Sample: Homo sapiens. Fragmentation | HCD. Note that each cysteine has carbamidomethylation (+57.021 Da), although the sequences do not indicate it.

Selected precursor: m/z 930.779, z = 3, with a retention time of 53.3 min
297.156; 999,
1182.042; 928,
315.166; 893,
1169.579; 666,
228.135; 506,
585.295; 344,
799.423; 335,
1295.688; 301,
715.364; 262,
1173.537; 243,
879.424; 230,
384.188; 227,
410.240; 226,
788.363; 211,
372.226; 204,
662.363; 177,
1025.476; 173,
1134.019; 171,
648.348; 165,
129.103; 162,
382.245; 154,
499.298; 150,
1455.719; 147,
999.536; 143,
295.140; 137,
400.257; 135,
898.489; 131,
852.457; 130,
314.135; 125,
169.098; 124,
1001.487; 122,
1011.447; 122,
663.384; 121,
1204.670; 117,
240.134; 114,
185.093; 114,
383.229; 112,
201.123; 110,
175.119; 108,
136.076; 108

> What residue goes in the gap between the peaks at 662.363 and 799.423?
It works out to 137.060, which fits histidine (H) (residue mass 137.059).

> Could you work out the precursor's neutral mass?
By the relation M = (m/z − 1.00728) × 3, M is 2789.315 Da.

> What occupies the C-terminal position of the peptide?
N = asparagine.

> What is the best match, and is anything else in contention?
- LNSLPSEYESGSACPAQTVHYRPIN - 99%

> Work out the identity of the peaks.
ion	m/z
b3-18	297.156
y21^2	1182.042
b3	315.166
b2	228.135
y6	799.423
y11	1295.688
y21-17^2	1173.537
y16^2	879.424
b4-18	410.240
y5	662.363
y18^2	1025.476
y11^2	648.348
y4	499.298
y12	1455.719
y8	999.536
y7	898.489
internal-PSE	314.135
internal-PA	169.098
internal-PS	185.093
internal-SL	201.123
immonium Y	136.076

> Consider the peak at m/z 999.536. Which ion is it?
The peak at m/z 999.536 is assigned to y8, which represents the last 8 residues (TVHYRPIN), charge 1+.

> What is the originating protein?
Pleckstrin homology domain-containing family A member 5 (PLEKHA5, Q9HAU0), residues 346 to 370.

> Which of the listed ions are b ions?
b2 and b3.